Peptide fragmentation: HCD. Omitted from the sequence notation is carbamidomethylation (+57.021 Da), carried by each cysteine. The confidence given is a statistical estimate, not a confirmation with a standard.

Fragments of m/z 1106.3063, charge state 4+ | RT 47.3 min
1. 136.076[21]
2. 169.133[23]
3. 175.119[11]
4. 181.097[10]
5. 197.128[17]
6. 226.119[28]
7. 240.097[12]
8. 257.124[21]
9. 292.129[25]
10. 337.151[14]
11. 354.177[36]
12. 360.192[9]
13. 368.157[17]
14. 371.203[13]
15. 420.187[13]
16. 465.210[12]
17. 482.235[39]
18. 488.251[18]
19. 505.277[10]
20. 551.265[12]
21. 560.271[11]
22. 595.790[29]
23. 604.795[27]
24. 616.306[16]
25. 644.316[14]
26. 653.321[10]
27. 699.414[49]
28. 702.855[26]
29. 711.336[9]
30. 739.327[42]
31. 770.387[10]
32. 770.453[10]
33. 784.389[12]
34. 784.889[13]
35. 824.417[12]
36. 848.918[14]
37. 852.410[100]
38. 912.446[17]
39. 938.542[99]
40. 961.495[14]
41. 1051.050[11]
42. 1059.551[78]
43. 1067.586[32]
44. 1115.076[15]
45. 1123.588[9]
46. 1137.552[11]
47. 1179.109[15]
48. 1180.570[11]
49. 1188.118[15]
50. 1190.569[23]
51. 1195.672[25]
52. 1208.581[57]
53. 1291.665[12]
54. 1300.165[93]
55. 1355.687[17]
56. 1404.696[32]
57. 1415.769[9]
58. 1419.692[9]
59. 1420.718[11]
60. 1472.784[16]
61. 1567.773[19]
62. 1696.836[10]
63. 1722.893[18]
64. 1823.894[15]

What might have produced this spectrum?
[Gln->pyro-Glu]-QQQPHHIPTSAPVYQQPQQQPVAQSYGGYKEPAAPVSIQR
Confidence in the match: 0.99
Could also be: none found

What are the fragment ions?
m/z 175.119: y1
m/z 699.414: y6
m/z 770.453: y7
m/z 938.542: y9
m/z 1067.586: y10
m/z 1195.672: y11
m/z 1415.769: y13
m/z 1472.784: y14
m/z 1722.893: y16
m/z 961.495: y18++
m/z 1059.551: y20++
m/z 1123.588: y21++
m/z 1300.165: y24++
m/z 240.097: b2
m/z 368.157: b3
m/z 465.210: b4
m/z 739.327: b6
m/z 852.410: b7
m/z 1137.552: b10
m/z 1208.581: b11
m/z 604.795: b11++
m/z 653.321: b12++
m/z 1404.696: b13
m/z 702.855: b13++
m/z 1567.773: b14
m/z 784.389: b14++
m/z 1823.894: b16
m/z 912.446: b16++
m/z 1051.050: y20-NH3++
m/z 1115.076: y21-NH3++
m/z 1179.109: y22-NH3++
m/z 1291.665: y24-NH3++
m/z 1355.687: y25-NH3++
m/z 560.271: b10-H2O++
m/z 1190.569: b11-H2O
m/z 595.790: b11-H2O++
m/z 644.316: b12-H2O++
m/z 711.336: a6
m/z 824.417: a7
m/z 169.133: int(PV-CO)
m/z 197.128: int(PV)
m/z 226.119: int(QP)
m/z 257.124: int(QQ)
m/z 292.129: int(YQ)
m/z 354.177: int(QQP)
m/z 360.192: int(PVY)
m/z 420.187: int(YQQ)
m/z 482.235: int(QQPQ)
m/z 488.251: int(PVYQ)
m/z 616.306: int(PVYQQ)
m/z 136.076: Imm-Y
m/z 784.889: b14++ isotope

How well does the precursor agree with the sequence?
The m/z should be 1106.3058 in theory, so the error is +0.4 ppm.

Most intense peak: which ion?
The signal at m/z 852.410 is annotated b7: the first 7 residues (QQQPHHI), charge 1+.

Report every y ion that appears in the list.
y1, y6, y7, y9, y10, y11, y13, y14, y16, y18, y20, y21 and y24.

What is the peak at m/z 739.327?
m/z 739.327, ion b6, the first 6 residues (QQQPHH), charge 1+.